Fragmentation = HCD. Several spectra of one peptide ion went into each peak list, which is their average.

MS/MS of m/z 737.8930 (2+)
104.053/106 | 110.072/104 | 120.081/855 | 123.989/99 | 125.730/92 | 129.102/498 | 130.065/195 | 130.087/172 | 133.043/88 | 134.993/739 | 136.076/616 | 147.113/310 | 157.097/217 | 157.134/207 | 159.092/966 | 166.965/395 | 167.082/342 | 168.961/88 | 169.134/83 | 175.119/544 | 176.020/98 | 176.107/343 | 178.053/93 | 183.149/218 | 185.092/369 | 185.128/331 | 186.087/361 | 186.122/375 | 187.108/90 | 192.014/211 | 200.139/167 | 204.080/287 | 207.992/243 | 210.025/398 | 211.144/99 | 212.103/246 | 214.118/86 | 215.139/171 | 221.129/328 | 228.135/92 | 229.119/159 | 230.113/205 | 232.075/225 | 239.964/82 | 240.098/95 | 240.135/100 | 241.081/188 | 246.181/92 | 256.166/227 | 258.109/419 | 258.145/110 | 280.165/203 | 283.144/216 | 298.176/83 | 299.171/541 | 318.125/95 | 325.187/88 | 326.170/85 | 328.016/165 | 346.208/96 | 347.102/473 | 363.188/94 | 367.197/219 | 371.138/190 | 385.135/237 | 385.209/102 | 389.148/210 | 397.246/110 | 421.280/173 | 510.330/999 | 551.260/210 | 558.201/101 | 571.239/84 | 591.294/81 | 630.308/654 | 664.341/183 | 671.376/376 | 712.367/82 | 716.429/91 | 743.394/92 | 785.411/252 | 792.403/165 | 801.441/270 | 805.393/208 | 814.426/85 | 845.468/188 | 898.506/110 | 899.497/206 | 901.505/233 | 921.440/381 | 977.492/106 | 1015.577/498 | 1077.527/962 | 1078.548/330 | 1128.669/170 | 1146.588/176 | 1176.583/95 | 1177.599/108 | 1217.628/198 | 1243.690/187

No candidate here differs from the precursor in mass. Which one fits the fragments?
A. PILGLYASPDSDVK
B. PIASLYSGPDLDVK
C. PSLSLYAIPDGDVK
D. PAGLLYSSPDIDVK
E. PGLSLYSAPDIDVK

Candidate C. b and y ions with a match: 3 for A, 4 for B, 11 for C, 2 for D and 2 for E.

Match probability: 0.99
Peak assignments:
147.113  y1
246.181  y2
630.308  y6
743.394  y7
814.426  y8
977.492  y9
1177.599  y11
185.092  b2
298.176  b3
385.209  b4
845.468  b8
129.102  y1-H2O
130.087  y1-NH3
167.082  b2-H2O
280.165  b3-H2O
367.197  b4-H2O
157.097  a2
136.076  imm. Y